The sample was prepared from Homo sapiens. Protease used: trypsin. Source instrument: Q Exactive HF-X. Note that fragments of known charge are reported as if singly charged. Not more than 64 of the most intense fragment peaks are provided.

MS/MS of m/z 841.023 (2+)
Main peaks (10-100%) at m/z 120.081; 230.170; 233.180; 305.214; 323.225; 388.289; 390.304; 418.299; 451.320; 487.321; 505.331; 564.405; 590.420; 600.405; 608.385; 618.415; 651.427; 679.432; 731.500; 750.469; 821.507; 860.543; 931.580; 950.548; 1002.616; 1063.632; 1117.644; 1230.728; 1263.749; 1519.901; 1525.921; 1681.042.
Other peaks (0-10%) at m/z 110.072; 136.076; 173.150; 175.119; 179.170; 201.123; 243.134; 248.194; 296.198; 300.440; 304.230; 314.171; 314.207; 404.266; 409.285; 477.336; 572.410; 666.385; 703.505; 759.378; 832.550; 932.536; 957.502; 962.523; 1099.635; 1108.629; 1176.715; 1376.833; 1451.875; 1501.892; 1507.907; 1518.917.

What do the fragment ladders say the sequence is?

Precursor at m/z 841.023 and 2+, hence neutral mass 1680.031 Da.

y ladder, read from the C-terminal end, beginning with water plus a proton (19.018):
y1 451.320: +432.302 = K(+304.21)
y2 564.405: +113.085 = L/I
y3 679.432: +115.027 = D
y4 750.469: +71.037 = A
y5 821.507: +71.038 = A
y6 950.548: +129.041 = E
y7 1063.632: +113.084 = L/I
y8 1176.715: +113.083 = L/I
y9 1263.749: +87.034 = S
Delta (MH+ - last y): 417.29 = L/I with the terminal +304.21

b ions in order from the N-terminus, measured from a proton (1.007):
b1 418.299: +417.292 = L/I with the terminal +304.21
b2 505.331: +87.032 = S
b3 618.415: +113.084 = L/I
b4 731.500: +113.085 = L/I
b5 860.543: +129.043 = E
b6 931.580: +71.037 = A
b7 1002.616: +71.036 = A
b8 1117.644: +115.028 = D
b9 1230.728: +113.084 = L/I
Step from the final b ion to the whole peptide (MH+ - H2O): 432.30 = K(+304.21)

For the matched peptide, [+304.2071]-LSLLEAADLK[+304.2071], the calculated mass is 1680.032 Da. These steps cannot tell L from I.

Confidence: 0.99
Annotated peaks:
- y1+, 451.320
- y2+, 564.405
- y3+, 679.432
- y4+, 750.469
- y5+, 821.507
- y6+, 950.548
- y7+, 1063.632
- y8+, 1176.715
- y9+, 1263.749
- b1+, 418.299
- b2+, 505.331
- b3+, 618.415
- b4+, 731.500
- b5+, 860.543
- b6+, 931.580
- b7+, 1002.616
- b8+, 1117.644
- b9+, 1230.728
- y6-H2O+, 932.536
- b2-H2O+, 487.321
- b3-H2O+, 600.405
- b8-H2O+, 1099.635
- a1+, 390.304
- a2+, 477.336
- a3+, 590.420
- a4+, 703.505
- a5+, 832.550
- prec+, 1681.042
- internal SL, 201.123
- internal LE, 243.134
- internal SLL-H2O, 296.198
- internal LEA, 314.171
- internal SLL, 314.207
- whole tag, 305.214